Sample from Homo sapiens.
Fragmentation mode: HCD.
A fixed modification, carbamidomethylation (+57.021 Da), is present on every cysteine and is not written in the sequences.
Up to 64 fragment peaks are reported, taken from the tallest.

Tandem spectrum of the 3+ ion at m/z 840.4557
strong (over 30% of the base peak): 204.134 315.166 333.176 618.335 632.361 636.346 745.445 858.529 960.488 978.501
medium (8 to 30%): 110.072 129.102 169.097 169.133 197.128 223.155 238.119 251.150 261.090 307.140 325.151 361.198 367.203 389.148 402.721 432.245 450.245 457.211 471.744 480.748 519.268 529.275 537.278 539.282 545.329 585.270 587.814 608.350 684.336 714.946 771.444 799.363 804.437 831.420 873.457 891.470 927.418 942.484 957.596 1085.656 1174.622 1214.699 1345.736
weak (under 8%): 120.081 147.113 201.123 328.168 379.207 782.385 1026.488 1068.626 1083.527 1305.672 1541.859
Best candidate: HIQASVPASSPVMEQVLLSLVEGK, confident, 99%
Modifications: none | Formula: C111H187N29O35S | Theoretical neutral mass: 2518.3465 Da | Error: -0.5 ppm | Organism: Homo sapiens | Measured neutral mass: 2518.345 Da | Order not shown by the fragments: H1-I2, P11-V12
Peak assignments:
m/z 110.07: Imm-H
m/z 129.10: y1-H2O
m/z 147.11: y1
m/z 169.10: int(PA)
m/z 169.13: int(VP-CO)
m/z 197.13: int(VP)
m/z 201.12: int(LS)
m/z 204.13: y2
m/z 223.16: a2
m/z 251.15: b2
m/z 261.09: int(ME)
m/z 315.17: y3-H2O
m/z 328.17: int(PVM)
m/z 333.18: y3
m/z 361.20: b3-H2O
m/z 367.20: b7^2
m/z 379.21: b3
m/z 389.15: int(MEQ)
m/z 402.72: b8^2
m/z 432.25: y4
m/z 450.25: b4
m/z 457.21: int(PVME)
m/z 480.75: b10-H2O^2
m/z 519.27: b5-H2O
m/z 529.28: b11-H2O^2
m/z 537.28: b5
m/z 539.28: int(PASSPV)
m/z 545.33: y5
m/z 585.27: int(PVMEQ)
m/z 587.81: b12^2
m/z 608.35: a6
m/z 618.34: b6-H2O
m/z 632.36: y6
m/z 636.35: b6
m/z 684.34: int(PVMEQV)
m/z 745.45: y7
m/z 804.44: b8
m/z 831.42: b16^2
m/z 858.53: y8
m/z 873.46: b9-H2O
m/z 891.47: b9
m/z 957.60: y9
m/z 960.49: b10-H2O
m/z 978.50: b10
m/z 1068.63: y10-NH3
m/z 1085.66: y10
m/z 1174.62: b12
m/z 1214.70: y11
m/z 1305.67: b13
m/z 1345.74: y12
m/z 1541.86: y14